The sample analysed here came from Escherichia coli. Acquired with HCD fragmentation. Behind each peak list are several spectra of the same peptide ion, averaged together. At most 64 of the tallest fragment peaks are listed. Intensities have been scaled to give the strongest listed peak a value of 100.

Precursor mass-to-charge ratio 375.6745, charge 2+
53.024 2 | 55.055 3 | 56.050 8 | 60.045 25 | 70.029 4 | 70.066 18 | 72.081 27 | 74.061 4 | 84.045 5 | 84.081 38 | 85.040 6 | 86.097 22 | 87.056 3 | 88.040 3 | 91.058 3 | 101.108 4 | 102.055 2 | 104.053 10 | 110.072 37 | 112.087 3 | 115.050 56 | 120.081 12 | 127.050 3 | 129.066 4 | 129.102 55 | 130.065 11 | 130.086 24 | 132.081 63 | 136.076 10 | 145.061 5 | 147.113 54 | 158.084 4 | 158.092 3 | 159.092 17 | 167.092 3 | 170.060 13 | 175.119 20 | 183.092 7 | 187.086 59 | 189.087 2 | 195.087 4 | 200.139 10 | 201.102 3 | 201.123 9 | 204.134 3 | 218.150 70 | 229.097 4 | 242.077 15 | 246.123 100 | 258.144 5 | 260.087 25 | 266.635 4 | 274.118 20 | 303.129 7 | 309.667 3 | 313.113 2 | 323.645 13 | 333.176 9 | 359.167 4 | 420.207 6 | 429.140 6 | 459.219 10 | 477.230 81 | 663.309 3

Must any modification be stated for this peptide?
No modification to report.

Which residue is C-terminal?
That is lysine (K).

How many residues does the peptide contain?
It has 7 residues.

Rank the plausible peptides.
#1 SWGSDAK (prob. 0.99)

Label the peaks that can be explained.
y1+: 147.11
y2+: 218.15
y3+: 333.18
y4+: 420.21
y5+: 477.23
y6+: 663.31
b2+: 274.12
y1-H2O+: 129.10
y1-NH3+: 130.09
y2-H2O+: 200.14
y2-NH3+: 201.12
y5-H2O+: 459.22
y6-NH3++: 323.65
a1+: 60.05
a2+: 246.12
int GS-H2O: 127.05
int GS: 145.06
int GSD-H2O: 242.08
int GSD: 260.09
immonium K-NH3: 84.08
immonium D: 88.04
immonium K: 101.11
immonium W: 159.09

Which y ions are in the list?
y1, y2, y3, y4, y5 and y6.

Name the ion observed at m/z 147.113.
Peak m/z 147.113 -> y1+: the last residue (K), charge 1+.

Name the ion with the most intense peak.
m/z 246.123: a2+, the first 2 residues (SW), charge 1+, minus CO.